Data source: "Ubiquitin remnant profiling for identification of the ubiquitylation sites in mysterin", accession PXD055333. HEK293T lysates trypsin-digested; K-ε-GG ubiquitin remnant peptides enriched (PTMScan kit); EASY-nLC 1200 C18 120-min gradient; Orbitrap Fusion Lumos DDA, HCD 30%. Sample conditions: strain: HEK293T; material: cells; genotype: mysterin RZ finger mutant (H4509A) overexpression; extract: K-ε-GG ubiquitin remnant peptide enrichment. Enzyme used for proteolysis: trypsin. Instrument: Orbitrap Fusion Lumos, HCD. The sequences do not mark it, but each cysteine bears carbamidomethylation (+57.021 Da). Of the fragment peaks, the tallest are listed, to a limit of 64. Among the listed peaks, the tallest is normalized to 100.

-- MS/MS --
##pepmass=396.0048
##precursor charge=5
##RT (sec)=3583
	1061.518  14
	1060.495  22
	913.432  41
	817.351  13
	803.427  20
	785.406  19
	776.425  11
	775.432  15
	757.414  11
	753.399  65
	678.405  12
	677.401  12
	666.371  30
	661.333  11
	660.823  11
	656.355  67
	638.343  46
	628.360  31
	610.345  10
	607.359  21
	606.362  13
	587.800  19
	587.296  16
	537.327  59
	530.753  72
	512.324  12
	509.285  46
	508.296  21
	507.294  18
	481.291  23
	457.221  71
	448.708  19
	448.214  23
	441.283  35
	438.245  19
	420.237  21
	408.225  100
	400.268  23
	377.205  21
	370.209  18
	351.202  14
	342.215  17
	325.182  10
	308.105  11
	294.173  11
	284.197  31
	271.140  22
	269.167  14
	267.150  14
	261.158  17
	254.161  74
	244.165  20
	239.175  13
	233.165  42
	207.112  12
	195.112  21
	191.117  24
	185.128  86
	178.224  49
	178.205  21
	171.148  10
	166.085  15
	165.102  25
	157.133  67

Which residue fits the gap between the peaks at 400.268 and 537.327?
The distance between the peaks is 137.059, which fits the residue mass of histidine (H), 137.059.

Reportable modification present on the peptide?
The answer is no.

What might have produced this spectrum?
RPPSAFFLFCSEHRPK
Assignment confidence: 99%

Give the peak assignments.
y2 at 244.165, y3 at 400.268, y4 at 537.327, y4^2+ at 269.167, y5 at 666.371, y6 at 753.399, y6^2+ at 377.205, y7 at 913.432, y7^2+ at 457.221, y8 at 1060.495, y8^2+ at 530.753, y9^2+ at 587.296, y10^2+ at 660.823, b2 at 254.161, b4 at 438.245, b5 at 509.285, b6 at 656.355, b7 at 803.427, y7-H2O^2+ at 448.214, y7-NH3^2+ at 448.708, b4-H2O at 420.237, b6-H2O at 638.343, b7-H2O at 785.406, a5 at 481.291, a6 at 628.360, a7 at 775.432, int. PP at 195.112, int. FL-CO at 233.165, int. FL at 261.158, int. FC at 308.105, y9^2+ 13C at 587.800

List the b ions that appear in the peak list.
b2, b4, b5, b6 and b7.

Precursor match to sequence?
The deviation from the calculated m/z of 396.0050 is -0.5 ppm.

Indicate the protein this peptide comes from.
High mobility group protein B2 (HMGB2, P26583), residues 97 to 112.

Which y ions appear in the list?
y2, y3, y4, y5, y6, y7, y8, y9 and y10.